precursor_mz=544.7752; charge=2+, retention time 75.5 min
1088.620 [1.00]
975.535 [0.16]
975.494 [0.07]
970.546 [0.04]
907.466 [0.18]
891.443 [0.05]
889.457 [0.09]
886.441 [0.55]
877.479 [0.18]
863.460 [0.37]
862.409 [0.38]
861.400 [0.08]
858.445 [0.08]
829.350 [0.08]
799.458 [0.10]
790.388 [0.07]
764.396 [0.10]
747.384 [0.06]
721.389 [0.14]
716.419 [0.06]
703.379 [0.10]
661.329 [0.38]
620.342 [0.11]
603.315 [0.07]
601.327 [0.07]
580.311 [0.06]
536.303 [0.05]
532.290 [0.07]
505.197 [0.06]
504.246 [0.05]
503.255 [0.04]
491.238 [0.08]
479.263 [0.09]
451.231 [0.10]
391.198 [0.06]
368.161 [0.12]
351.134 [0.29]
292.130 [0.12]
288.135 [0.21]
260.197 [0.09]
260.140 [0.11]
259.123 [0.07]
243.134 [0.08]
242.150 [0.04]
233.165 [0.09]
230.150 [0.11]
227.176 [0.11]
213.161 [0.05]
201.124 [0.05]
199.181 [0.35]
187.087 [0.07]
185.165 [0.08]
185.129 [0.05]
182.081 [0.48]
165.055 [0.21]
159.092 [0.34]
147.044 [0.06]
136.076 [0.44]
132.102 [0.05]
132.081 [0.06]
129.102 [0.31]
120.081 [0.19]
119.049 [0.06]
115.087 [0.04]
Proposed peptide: TKYQVTWY (confidence 0.95)
Monoisotopic mass: 1087.5338 Da; Precursor error: +1.8 ppm; Intensity explained: 24%; Species: Homo sapiens; Measured neutral mass: 1087.536 Da; Order not shown by the fragments: T1-K2, Y3-V5
Peak annotations: 182.081 (y1); 136.076 (Imm-Y); 159.092 (Imm-W); 907.466 (b7); 721.389 (b6); 368.161 (y2); 620.342 (b5); 230.150 (b2); 703.379 (b6-H2O); 889.457 (b7-H2O); 603.315 (b5-NH3); 391.198 (int(YQV)); 504.246 (b4-NH3)

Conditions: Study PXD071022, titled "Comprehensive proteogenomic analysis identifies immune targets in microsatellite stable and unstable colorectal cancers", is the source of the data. Sample species: Homo sapiens. Sample details: material: primary tumor tissue (colon); clinical group: colorectal adenocarcinoma; extract: HLA class I peptides (W6/32 immunoprecipitation). There was no protease digestion in this experiment. Acquisition instrument: Orbitrap Ascend.